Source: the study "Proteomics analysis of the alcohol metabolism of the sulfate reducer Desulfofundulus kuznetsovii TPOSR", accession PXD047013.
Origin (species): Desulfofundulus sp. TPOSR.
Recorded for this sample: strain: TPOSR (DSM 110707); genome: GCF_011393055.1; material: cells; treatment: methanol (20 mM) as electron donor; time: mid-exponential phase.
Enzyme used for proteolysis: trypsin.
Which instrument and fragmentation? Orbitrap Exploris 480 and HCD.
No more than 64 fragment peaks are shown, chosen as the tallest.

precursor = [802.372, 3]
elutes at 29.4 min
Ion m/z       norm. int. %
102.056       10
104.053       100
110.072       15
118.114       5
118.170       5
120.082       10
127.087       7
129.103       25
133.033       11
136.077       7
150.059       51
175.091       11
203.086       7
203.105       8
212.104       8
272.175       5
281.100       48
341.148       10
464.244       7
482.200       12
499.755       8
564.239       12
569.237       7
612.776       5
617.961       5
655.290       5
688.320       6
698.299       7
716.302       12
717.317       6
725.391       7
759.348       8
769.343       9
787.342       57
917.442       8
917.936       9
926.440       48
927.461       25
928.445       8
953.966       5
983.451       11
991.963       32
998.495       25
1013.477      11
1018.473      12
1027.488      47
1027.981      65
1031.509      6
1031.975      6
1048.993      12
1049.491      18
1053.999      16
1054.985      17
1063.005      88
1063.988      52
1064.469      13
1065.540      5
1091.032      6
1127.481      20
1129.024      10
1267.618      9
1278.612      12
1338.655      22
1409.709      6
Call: GTGEHSFAPNEPITREQMAAMM - highly likely
Modifications: none; Chemical formula: C100H157N29O34S3; Calculated mass: 2404.0610 Da; Share of listed intensity explained: 67%; Bonds covered: 11 of 21; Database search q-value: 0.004; From protein: DUF4430 domain-containing protein (GFC01_06520, A0A6N7IPI9); Protein positions: 850-871; Measured neutral mass: 2404.094 Da; Peptide ends: one end was not made by the enzyme
Peak labels: 102.06 (immonium E), 104.05 (immonium M), 110.07 (immonium H), 120.08 (immonium F), 150.06 (y1), 175.09 (internal MA-CO), 203.09 (internal MA), 212.10 (internal PN), 281.10 (y2), 341.15 (internal PNE), 482.20 (b5), 564.24 (b11++), 569.24 (b6), 612.78 (b12++), 698.30 (b7-H2O), 716.30 (b7), 759.35 (a8), 769.34 (b8-H2O), 787.34 (b8), 917.44 (b17-H2O++), 917.94 (b17-NH3++), 926.44 (b17++), 983.45 (b18-NH3++), 991.96 (b18++), 1018.47 (b19-H2O++), 1027.49 (b19++), 1027.98 (b19++ isotope), 1054.00 (b20-H2O++), 1063.01 (b20++), 1127.48 (b11), 1278.61 (y11)